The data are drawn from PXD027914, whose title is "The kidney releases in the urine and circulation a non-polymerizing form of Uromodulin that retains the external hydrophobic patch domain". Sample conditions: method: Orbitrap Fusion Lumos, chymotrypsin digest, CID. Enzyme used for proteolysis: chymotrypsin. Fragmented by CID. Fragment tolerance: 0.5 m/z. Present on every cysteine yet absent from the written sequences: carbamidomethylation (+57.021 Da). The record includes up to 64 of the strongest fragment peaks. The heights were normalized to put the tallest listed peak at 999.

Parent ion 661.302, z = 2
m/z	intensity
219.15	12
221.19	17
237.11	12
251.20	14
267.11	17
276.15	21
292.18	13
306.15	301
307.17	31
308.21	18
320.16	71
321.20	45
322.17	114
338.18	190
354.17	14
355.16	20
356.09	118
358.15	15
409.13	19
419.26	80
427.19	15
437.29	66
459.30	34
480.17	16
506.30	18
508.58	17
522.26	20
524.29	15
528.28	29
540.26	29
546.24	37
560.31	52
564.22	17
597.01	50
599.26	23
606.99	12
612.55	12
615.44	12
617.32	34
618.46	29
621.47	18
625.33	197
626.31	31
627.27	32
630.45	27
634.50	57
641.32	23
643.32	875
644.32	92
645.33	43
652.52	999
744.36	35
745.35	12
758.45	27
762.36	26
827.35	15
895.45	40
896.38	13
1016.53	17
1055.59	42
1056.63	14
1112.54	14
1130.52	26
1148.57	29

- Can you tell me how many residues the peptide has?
  A total of 11 residues.

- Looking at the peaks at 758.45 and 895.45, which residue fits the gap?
  For a gap of 137.00, the match is histidine (H), with residue mass 137.06.

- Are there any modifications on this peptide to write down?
  No modification to report.

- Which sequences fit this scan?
  EHCHVVTTTTH
How sure: 99%

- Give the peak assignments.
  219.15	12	?
221.19	17	?
237.11	12	?
251.20	14	?
267.11	17	?
276.15	21	?
292.18	13	?
306.15	301	?
307.17	31	?
308.21	18	?
320.16	71	?
321.20	45	?
322.17	114	?
338.18	190	?
354.17	14	?
355.16	20	?
356.09	118	?
358.15	15	?
409.13	19	?
419.26	80	?
427.19	15	?
437.29	66	?
459.30	34	y4+
480.17	16	?
506.30	18	?
508.58	17	?
522.26	20	?
524.29	15	?
528.28	29	y9++
540.26	29	?
546.24	37	b4-H2O+
560.31	52	y5+
564.22	17	?
597.01	50	y10++
599.26	23	?
606.99	12	?
612.55	12	?
615.44	12	?
617.32	34	?
618.46	29	?
621.47	18	?
625.33	197	?
626.31	31	?
627.27	32	?
630.45	27	?
634.50	57	?
641.32	23	y6-H2O+
643.32	875	?
644.32	92	?
645.33	43	?
652.52	999	precursor-H2O++
744.36	35	b6-H2O+
745.35	12	b6-H2O+ iso1
758.45	27	y7+
762.36	26	b6+
827.35	15	?
895.45	40	y8+
896.38	13	y8+ iso1
1016.53	17	?
1055.59	42	y9+
1056.63	14	y9+ iso1
1112.54	14	?
1130.52	26	?
1148.57	29	b10-H2O+

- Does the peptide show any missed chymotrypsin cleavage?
  Zero missed sites.